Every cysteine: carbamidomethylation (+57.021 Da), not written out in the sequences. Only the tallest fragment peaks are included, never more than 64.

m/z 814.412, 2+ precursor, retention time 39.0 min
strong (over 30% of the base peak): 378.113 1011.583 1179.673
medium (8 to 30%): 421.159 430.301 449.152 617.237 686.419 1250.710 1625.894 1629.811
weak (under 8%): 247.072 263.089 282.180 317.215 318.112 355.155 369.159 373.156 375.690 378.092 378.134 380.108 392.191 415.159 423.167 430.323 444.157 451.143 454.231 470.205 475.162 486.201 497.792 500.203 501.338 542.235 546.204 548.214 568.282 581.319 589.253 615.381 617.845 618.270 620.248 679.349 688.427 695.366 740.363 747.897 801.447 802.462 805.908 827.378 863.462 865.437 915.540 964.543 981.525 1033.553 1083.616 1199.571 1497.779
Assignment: MMDAPAPLDANAIVAK (confident, 99%)
PTMs: none
Formula: C70H118N18O22S2
Monoisotopic mass: 1626.8109 Da
Matched intensity: 71%
Cleavages seen: 11 of 15
Protein: PiuB-related membrane protein (CCNA_03616, A0A0H3CDU1)
Residues: 287-302
Peptide ends: one end was not made by the enzyme
Order taken from the database: P7-L8, V14-K16
Assignments: 263.089: b2, 282.180: APL internal, 317.215: y3, 318.112: MDA internal, 378.113: b3, 421.159: a4, 430.301: y4, 449.152: b4, 501.338: y5, 546.204: b5, 615.381: y6, 617.237: b6, 686.419: y7, 801.447: y8, 805.908: parent-NH3^2+, 827.378: b8, 1011.583: y10, 1179.673: y12, 1250.710: y13

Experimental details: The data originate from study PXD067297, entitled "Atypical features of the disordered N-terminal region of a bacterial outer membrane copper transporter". The sample analysed here came from Caulobacter vibrioides NA1000. Sample conditions: strain: NA1000; medium: PYE. The proteins were cleaved with trypsin. Source instrument: timsTOF Pro.